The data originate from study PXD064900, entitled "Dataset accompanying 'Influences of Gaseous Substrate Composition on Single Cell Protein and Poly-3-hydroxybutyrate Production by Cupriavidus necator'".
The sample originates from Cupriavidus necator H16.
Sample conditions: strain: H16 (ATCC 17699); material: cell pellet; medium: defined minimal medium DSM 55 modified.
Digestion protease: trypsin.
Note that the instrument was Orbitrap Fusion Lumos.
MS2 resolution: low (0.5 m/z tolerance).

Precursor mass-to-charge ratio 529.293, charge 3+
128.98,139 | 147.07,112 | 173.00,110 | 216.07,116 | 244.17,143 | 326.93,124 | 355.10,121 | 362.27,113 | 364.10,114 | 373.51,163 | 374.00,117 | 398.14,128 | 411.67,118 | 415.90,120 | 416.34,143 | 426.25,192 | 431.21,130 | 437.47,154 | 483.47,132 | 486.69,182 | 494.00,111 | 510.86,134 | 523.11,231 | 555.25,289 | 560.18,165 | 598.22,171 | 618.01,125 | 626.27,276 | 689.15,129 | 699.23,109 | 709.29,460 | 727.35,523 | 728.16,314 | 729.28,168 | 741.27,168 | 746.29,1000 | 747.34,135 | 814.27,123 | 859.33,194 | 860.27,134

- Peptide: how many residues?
  14 amino acid residues.

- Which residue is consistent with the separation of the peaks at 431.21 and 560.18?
  Spacing 128.97 -> glutamate (E), residue mass 129.04.

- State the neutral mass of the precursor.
  With 1.00728 as the proton mass, (m/z − 1.00728) × 3 = 1584.857 Da.

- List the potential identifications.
  RAVVEATLGEERQK (prob. 99%)

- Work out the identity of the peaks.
  147.07 (y1), 431.21 (y3), 216.07 (y3^2+), 560.18 (y4), 689.15 (y5), 746.29 (y6), 859.33 (y7), 426.25 (b4), 555.25 (b5), 626.27 (b6), 727.35 (b7), 364.10 (b7^2+), 709.29 (b7-18), 355.10 (b7-18^2+), 411.67 (b8-18^2+), 128.98 (y1-18 or a1), 728.16 (b7 isotope), 747.34 (y6 isotope), 860.27 (y7 isotope)